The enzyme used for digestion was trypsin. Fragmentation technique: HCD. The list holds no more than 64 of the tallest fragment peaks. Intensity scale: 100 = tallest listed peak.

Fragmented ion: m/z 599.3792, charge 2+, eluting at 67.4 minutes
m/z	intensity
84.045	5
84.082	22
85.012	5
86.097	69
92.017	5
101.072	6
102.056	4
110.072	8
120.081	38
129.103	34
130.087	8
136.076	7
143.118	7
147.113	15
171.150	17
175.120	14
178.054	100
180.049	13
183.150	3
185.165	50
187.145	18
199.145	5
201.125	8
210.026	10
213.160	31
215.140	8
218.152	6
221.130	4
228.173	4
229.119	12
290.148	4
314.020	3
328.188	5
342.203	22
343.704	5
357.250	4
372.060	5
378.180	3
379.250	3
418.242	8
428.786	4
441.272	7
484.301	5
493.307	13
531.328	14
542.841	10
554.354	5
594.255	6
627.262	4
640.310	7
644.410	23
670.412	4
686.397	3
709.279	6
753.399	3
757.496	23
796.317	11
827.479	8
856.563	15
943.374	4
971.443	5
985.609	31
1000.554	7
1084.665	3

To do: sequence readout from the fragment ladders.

With m/z 599.3792 and charge 2+, the precursor has a neutral mass of 1196.744 Da.

In the y series, reading runs from the C-terminus and begins at water plus a proton (19.018):
y1 175.120: +156.102 = R
y2 290.148: +115.028 = D
y3 418.242: +128.094 = K
y4 531.328: +113.086 = L/I
y5 644.410: +113.082 = L/I
y6 757.496: +113.086 = L/I
y7 856.563: +99.067 = V
y8 985.609: +129.046 = E
From the end of the y ladder to the whole peptide (MH+): 212.14 = tentatively L/I + V, order unknown

Stepping through the b ions from the N-terminus, beginning from a proton (1.007):
b2 213.160: +212.153 = tentatively L/I + V, order unknown
b3 342.203: +129.043 = E
b4 441.272: +99.069 = V
b5 554.354: +113.082 = L/I

Together the steps give [212.153]EVLLLKDR, with each open stretch written as its mass. L = Leu or Ile.

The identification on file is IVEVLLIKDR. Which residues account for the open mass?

IV weighs 212.152, for the gap of 212.153.
Calculated mass 1196.749 Da; observed 1196.744 Da.

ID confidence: 90%
Fragment assignments: 84.05: immonium E-H2O, 84.08: immonium K-NH3, 86.10: immonium L/I, 102.06: immonium E, 175.12: y1, 185.17: a2, 201.13: int VE-CO, 213.16: b2, 229.12: int VE, 290.15: y2, 328.19: int VEV, 342.20: b3, 379.25: y6++, 418.24: y3, 428.79: y7++, 441.27: b4, 484.30: y8-H2O++, 493.31: y8++, 531.33: y4, 542.84: y9++, 554.35: b5, 644.41: y5, 757.50: y6, 856.56: y7, 985.61: y8